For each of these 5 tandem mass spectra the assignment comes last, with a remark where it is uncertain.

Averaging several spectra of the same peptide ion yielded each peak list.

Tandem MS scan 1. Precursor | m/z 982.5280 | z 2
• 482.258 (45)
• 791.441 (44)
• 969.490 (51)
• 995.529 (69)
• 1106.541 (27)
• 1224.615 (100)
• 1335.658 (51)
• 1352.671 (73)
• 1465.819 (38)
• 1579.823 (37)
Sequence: TGLLNIQTQGFSPEFALK, fairly confident
Molecular formula: C90H142N22O27
Intensity explained: 90%
Peak assignments: b5-NH3 482.258 | y7 791.441 | y9 995.529 | y10-NH3 1106.541 | y11 1224.615 | y12-NH3 1335.658 | y12 1352.671 | y13 1465.819 | y14 1579.823

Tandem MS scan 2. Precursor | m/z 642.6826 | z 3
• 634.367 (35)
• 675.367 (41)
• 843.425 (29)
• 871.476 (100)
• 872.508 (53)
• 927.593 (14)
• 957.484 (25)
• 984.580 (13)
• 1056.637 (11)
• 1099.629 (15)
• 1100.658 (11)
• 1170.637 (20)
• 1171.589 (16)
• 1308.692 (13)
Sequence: VPPEPVHADIPVGAVSDVK, fairly confident
Molecular formula: C87H140N22O27
Intensity explained: 51%
From protein: Melibiose permease (melB, P02921)
Location: 454-472
Peak assignments: y7 675.367 | y9 871.476 | y10 984.580 | y11 1099.629 | y12 1170.637 | b13 1308.692

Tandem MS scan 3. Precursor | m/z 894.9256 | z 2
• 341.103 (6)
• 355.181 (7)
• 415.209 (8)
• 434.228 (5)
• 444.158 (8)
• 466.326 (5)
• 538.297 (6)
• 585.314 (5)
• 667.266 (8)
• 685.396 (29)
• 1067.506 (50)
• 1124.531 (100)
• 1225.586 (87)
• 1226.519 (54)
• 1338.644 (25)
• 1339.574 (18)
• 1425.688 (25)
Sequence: TN(+0.98)FSLTGPLGDEFSFR, fairly confident
Molecular formula: C81H117N19O27
Intensity explained: 64%
From protein: Ferrienterobactin receptor (fepA, P05825)
Location: 197-212
Peak assignments: y9 1067.506 | y10 1124.531 | y11 1225.586 | y12 1338.644 | y13 1425.688

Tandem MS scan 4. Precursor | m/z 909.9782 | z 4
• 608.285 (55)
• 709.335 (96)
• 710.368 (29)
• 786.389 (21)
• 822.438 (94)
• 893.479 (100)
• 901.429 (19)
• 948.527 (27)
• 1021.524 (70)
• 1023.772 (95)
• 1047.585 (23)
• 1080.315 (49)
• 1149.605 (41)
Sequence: TDPNLTVFNNVVTSRPYTIEILQQALTFANEK, tentative
Peak assignments: y5 608.285 | y6 709.335 | y7 822.438 | y8 893.479 | y9 1021.524 | y10 1149.605

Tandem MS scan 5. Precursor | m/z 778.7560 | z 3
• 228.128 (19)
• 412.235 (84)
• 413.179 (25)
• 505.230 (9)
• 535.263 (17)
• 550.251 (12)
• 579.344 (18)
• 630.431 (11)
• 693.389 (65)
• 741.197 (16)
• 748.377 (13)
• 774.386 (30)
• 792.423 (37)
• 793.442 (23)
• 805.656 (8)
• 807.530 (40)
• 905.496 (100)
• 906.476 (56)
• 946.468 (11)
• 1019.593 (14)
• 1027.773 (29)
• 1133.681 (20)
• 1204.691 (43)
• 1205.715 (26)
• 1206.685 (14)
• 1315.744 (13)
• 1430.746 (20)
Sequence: VGTYEELIPQADLVINL(+6.02)TPDK, fairly confident
Molecular formula: C99[13C]6H170N24O35
Intensity explained: 20%
From protein: Ketol-acid reductoisomerase (NADP(+)) (ilvC, P05793)
Location: 89-109
Peak assignments: b5 550.251 | y5 579.344 | y6 693.389 | y11 1204.691 | y12-NH3 1315.744

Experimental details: Organism(s): Escherichia coli. The technique used to fragment the peptides was HCD.